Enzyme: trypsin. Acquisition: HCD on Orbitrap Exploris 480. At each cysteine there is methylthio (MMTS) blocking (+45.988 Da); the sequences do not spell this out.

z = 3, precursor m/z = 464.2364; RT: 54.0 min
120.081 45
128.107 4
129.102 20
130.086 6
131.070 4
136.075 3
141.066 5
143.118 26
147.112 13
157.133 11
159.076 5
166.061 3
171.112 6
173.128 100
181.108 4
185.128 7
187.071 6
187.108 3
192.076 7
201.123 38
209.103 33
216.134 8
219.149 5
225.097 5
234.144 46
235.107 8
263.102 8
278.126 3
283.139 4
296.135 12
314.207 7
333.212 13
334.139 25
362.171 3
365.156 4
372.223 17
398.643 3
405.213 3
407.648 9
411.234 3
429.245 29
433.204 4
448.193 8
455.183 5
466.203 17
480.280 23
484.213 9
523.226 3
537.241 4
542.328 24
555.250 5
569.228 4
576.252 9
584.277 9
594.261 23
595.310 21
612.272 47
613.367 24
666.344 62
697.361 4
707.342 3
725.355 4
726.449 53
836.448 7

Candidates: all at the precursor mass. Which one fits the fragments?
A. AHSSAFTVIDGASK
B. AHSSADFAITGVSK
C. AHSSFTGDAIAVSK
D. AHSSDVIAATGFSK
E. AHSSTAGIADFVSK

Option E. Tally of matched b and y ions: 4 for A, 6 for B, 5 for C, 4 for D and 14 for E.

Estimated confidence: 99%
Peak labels: y1 147.112; y2 234.144; y3 333.212; y4 480.280; y5 595.310; y6 666.344; y8 836.448; b2 209.103; b3 296.135; b5 484.213; b6 555.250; b6++ 278.126; b7 612.272; b8 725.355; y1-H2O 129.102; y1-NH3 130.086; y2-H2O 216.134; b4-H2O 365.156; b5-H2O 466.203; b6-H2O 537.241; b7-H2O 594.261; b8-H2O 707.342; a2 181.108; a7 584.277; a8 697.361; internal-GI-CO 143.118; internal-IA-CO 157.133; internal-AD-CO 159.076; internal-GI 171.112; internal-IA 185.128; internal-AD 187.071; internal-VS 187.108; internal-HS 225.097; internal-DF-CO 235.107; internal-DF 263.102; internal-ADF 334.139; internal-DFV 362.171; internal-ADFV 433.204; imm(F) 120.081